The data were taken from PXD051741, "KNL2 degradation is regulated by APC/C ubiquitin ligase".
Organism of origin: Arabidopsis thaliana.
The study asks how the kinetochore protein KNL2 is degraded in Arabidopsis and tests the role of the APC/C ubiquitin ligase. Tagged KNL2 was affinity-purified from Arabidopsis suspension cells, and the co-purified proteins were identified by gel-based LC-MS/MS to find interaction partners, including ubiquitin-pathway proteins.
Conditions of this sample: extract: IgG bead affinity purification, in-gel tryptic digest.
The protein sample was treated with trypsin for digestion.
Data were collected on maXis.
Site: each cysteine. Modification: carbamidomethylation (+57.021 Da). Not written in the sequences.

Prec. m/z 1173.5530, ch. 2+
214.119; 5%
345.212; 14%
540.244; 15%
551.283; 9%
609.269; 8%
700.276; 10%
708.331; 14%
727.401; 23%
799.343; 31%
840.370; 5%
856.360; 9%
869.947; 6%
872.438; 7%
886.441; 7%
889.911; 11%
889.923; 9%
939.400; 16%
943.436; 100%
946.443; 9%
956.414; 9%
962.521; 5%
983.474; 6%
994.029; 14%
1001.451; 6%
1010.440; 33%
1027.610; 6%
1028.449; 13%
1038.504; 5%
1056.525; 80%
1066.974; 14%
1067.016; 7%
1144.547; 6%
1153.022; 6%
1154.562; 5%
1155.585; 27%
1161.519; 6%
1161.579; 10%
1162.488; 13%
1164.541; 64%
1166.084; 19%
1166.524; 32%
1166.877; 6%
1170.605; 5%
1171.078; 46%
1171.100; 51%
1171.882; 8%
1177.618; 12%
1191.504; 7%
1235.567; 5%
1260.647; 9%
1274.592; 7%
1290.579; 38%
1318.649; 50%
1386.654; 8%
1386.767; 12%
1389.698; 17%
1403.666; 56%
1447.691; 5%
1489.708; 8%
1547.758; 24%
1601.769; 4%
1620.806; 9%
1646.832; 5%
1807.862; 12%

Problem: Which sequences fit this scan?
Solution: NVYYCVGTAYVLPEENEPTK
ID confidence: confident, 99%
Also possible: none close

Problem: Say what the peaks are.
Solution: b2 = 214.119 | y3 = 345.212 | b4 = 540.244 | b5 = 700.276 | b6 = 799.343 | b7 = 856.360 | b8-18 = 939.400 | y8 = 943.436 | b9-18 = 1010.440 | b9 = 1028.449 | y9-18 = 1038.504 | y9 = 1056.525 | y10 = 1155.585 | precursor-18(2+) = 1164.541 | b10 = 1191.504 | b11 = 1290.579 | y11 = 1318.649 | b12-17 = 1386.654 | y12 = 1389.698 | b12 = 1403.666 | y14 = 1547.758 | y15 = 1646.832

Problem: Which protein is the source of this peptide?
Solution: DNA damage-binding protein 1a (DDB1A, Q9M0V3), residues 781 to 800 (shared; other genes: 4).

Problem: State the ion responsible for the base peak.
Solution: You are looking at y8 at m/z 943.436, which corresponds to the last 8 residues (PEENEPTK), charge 1+.

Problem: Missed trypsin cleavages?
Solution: Missed sites: 0.